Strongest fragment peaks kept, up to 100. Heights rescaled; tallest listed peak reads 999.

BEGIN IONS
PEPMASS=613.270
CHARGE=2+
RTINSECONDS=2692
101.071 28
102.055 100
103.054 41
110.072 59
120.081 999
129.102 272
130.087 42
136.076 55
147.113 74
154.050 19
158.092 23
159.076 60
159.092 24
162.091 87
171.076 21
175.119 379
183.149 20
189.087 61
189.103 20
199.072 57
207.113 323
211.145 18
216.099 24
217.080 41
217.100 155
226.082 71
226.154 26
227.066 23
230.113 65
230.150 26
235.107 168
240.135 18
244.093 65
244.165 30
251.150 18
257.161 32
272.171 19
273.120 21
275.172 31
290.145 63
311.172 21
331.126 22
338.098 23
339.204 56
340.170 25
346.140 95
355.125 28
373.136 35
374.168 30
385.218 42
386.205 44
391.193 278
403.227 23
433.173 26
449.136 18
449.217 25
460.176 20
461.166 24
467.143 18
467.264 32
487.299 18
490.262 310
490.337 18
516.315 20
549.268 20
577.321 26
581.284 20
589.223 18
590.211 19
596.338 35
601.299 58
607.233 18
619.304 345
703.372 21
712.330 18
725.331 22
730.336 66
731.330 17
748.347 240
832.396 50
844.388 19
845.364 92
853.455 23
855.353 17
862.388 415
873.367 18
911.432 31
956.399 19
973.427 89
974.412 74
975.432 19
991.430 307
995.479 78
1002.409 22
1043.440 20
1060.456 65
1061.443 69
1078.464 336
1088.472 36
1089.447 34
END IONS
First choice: FSENEEVTDR
Est. probability: 0.99
Modifications: none | Elemental formula: C50H76N14O22 | Calculated monoisotopic mass: 1224.5259 Da | Cleavages seen: 9 of 9 | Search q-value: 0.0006 | Source protein: Sarcoplasmic/endoplasmic reticulum calcium ATPase 1 (Atp2a1, Q8R429) | Location: 642-651 | Measured neutral mass: 1224.525 Da
Peak identities:
* 102.055 = E immonium
* 120.081 = F immonium
* 158.092 = y1-NH3
* 175.119 = y1
* 189.087 = int. SE-CO
* 199.072 = int. SE-H2O
* 207.113 = a2
* 216.099 = int. EN-CO
* 217.080 = int. SE
* 226.082 = int. EN-H2O
* 235.107 = b2
* 244.093 = int. EN
* 273.120 = y2-NH3
* 290.145 = y2
* 331.126 = int. SEN
* 346.140 = b3-H2O
* 355.125 = int. ENE-H2O
* 373.136 = int. ENE
* 374.168 = y3-NH3
* 391.193 = y3
* 461.166 = b4-NH3
* 490.262 = y4
* 589.223 = b5-H2O
* 590.211 = b5-NH3
* 601.299 = y5-H2O
* 607.233 = b5
* 619.304 = y5
* 730.336 = y6-H2O
* 748.347 = y6
* 845.364 = y7-NH3
* 862.388 = y7
* 973.427 = y8-H2O
* 974.412 = y8-NH3
* 991.430 = y8
* 1060.456 = y9-H2O
* 1061.443 = y9-NH3
* 1078.464 = y9

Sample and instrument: In terms of species, the sample is from Mus musculus. Recorded for this sample: genotype: wild type; material: skeletal muscle; extract: integral membrane fraction (carbonate-extracted); time: adult. The proteins were cleaved with trypsin.